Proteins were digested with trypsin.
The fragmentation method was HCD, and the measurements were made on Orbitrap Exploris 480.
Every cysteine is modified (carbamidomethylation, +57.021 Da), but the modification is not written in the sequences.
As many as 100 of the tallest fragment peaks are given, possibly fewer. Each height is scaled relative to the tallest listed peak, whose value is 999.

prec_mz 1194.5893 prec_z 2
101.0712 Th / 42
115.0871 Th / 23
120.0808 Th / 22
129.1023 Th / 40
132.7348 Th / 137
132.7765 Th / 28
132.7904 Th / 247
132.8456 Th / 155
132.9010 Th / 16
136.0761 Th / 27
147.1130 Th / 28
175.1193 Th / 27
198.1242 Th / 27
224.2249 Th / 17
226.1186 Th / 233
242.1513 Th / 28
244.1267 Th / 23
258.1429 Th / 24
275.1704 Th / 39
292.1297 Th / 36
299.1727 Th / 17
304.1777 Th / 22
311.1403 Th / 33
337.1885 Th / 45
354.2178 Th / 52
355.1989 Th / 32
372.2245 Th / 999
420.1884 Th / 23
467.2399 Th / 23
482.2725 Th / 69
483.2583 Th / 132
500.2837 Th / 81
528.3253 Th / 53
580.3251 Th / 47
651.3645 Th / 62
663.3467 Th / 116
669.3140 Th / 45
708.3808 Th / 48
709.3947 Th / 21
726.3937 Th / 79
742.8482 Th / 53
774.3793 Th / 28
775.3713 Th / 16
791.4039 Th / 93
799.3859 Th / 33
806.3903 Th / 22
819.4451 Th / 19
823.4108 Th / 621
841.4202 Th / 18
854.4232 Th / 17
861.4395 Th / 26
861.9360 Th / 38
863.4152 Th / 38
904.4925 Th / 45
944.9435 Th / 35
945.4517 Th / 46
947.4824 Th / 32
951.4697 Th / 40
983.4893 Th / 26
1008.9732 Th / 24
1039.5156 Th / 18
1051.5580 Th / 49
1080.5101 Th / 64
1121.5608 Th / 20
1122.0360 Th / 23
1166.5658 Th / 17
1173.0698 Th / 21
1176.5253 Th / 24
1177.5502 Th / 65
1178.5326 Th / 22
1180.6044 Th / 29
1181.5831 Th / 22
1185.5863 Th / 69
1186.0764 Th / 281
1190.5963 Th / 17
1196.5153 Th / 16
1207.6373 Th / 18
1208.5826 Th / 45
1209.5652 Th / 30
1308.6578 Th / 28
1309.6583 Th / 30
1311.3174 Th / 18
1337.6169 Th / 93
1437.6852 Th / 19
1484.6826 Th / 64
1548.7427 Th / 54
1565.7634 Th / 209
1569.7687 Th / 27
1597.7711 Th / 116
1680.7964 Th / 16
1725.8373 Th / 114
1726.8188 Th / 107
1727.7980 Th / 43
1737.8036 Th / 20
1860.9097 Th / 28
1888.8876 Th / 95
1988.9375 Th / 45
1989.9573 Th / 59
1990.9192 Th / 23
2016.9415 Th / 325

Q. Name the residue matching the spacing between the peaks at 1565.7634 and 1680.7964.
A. The observed gap, 115.0330, agrees with the residue mass of asparagine (N) with deamidation, 115.0269.

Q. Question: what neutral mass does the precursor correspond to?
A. That works out to 2387.164 Da: (m/z − 1.00728) × 2.

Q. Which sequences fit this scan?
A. RFYLAGN[Deamidated]QEQEFLQYQPQK [very high, 99%]

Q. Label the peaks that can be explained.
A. 147.1130: y1, 275.1704: y2, 372.2245: y3, 500.2837: y4, 663.3467: y5, 791.4039: y6, 904.4925: y7, 1051.5580: y8, 1180.6044: y9, 1308.6578: y10, 1437.6852: y11, 1565.7634: y12, 1680.7964: y13, 1737.8036: y14, 304.1777: b2, 467.2399: b3, 580.3251: b4, 651.3645: b5, 708.3808: b6, 823.4108: b7, 951.4697: b8, 1080.5101: b9, 1208.5826: b10, 1337.6169: b11, 669.3140: b11(2+), 1484.6826: b12, 742.8482: b12(2+), 1597.7711: b13, 799.3859: b13(2+), 1725.8373: b14, 863.4152: b14(2+), 1888.8876: b15, 944.9435: b15(2+), 2016.9415: b16, 1008.9732: b16(2+), 129.1023: y1-18, 258.1429: y2-17, 355.1989: y3-17, 482.2725: y4-18, 483.2583: y4-17, 774.3793: y6-17, 1548.7427: y12-17, 806.3903: b7-17, 854.4232: b14-18(2+), 1569.7687: a13, 1185.5863: prec-18(2+), 1186.0764: prec-17(2+), 198.1242: internal QP-28, 226.1186: internal QP, 242.1513: internal LQ, 292.1297: internal QY, 311.1403: internal FY, 420.1884: internal QYQ, 101.0712: imm. Q, 120.0808: imm. F, 136.0761: imm. Y, 945.4517: b15(2+) M+1, 1309.6583: y10 M+1